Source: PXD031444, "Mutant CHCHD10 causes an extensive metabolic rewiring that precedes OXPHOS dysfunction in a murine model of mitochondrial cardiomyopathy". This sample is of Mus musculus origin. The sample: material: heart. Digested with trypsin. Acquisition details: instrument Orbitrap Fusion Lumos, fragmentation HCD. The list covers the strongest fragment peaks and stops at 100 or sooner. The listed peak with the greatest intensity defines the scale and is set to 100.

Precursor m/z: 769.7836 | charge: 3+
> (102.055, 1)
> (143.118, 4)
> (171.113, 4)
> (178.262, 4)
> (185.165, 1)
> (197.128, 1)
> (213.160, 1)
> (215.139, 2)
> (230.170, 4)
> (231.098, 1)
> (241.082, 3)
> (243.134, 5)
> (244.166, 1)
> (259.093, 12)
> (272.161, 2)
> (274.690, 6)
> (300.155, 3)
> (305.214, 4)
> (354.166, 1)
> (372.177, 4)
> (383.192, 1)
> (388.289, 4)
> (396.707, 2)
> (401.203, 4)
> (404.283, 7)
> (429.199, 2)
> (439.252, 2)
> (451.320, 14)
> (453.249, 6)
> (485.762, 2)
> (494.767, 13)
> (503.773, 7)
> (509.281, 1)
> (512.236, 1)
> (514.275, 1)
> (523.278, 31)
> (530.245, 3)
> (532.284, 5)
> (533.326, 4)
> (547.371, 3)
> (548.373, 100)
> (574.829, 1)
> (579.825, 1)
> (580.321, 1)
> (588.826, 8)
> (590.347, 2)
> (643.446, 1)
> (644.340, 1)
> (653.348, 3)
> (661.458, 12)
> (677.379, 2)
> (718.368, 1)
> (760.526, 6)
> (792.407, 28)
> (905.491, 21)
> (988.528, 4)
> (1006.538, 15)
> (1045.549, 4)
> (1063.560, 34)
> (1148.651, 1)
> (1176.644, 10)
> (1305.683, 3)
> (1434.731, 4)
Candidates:
1. (+304.21)-VEGSDITGIEEIVIPK(+304.21) (confidence 99%)
Elemental formula: C91[13C]14H177N19[15N]4O33; Theoretical neutral mass: 2306.3230 Da; Intensity explained: 76%; Backbone bonds with an ion: 15 of 15; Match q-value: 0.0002; Protein match: Small ribosomal subunit protein mS39 (Ptcd3, Q14C51); Location: 47-62; Precursor neutral mass: 2306.329 Da
Fragment ions: 548.37 -> y2; 1063.56 -> b8; 792.41 -> b5; 905.49 -> b6; 1006.54 -> b7; 451.32 -> y1; 661.46 -> y3; 259.09 -> internal EE; 1176.64 -> b9; 404.28 -> b1; 274.69 -> y2++; 760.53 -> y4; 243.13 -> internal IE; 305.21 -> whole tag; 1434.73 -> b11; 401.20 -> internal TGIE; 533.33 -> b2; 1045.55 -> b8-H2O; 143.12 -> internal GI-CO; 171.11 -> internal GI; 372.18 -> internal IEE; 988.53 -> b7-H2O; 241.08 -> internal EE-H2O; 300.16 -> internal GIE; 1305.68 -> b10; 677.38 -> b4; 429.20 -> internal GIEE; 590.35 -> b3; 215.14 -> internal IT; 272.16 -> internal ITG; 185.17 -> internal IV-CO; 1148.65 -> a9; 643.45 -> y3-H2O; 197.13 -> internal IT-H2O; 354.17 -> internal IEE-H2O; 213.16 -> internal IV; 231.10 -> internal EE-CO; 102.06 -> imm E